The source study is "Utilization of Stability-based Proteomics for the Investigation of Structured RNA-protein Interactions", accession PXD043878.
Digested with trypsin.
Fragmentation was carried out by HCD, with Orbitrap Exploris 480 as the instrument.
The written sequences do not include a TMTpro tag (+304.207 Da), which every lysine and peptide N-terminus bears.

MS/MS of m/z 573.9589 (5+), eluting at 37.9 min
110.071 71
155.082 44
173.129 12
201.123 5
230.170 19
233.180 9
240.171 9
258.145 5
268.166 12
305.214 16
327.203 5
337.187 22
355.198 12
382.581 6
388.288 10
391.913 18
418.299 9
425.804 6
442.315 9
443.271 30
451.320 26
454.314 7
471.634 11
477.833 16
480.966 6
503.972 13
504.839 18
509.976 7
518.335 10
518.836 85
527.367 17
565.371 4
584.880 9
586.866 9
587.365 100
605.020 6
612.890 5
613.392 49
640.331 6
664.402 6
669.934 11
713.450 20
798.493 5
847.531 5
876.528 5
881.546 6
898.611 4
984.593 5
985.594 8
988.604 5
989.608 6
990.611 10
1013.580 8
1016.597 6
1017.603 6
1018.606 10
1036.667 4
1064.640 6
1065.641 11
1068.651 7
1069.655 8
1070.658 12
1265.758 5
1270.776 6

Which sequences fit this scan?
IKGEHPGLSIGDVAKK 0.99

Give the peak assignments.
110.07 imm. H, 155.08 int. PG, 173.13 int. LS-CO, 201.12 int. LS, 258.15 int. GLS, 268.17 int. PGL, 305.21 intact tag, 355.20 int. PGLS, 391.91 b(5)+++, 418.30 b(1)+, 425.80 b(2)++, 442.32 y(2)++, 443.27 b(7)+++, 451.32 y(1)+, 454.31 b(3)++, 477.83 y(3)++, 480.97 b(8)+++, 509.98 b(9)+++, 518.84 b(4)++, 527.37 y(4)++, 584.88 y(5)++, 587.37 b(5)++, 605.02 b(12)+++, 613.39 y(6)++, 664.40 b(7)++, 669.93 y(7)++, 713.45 y(8)++, 1036.67 b(4)+, 1270.78 b(6)+

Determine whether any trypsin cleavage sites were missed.
Number missed: 2, directly after K2 and K15.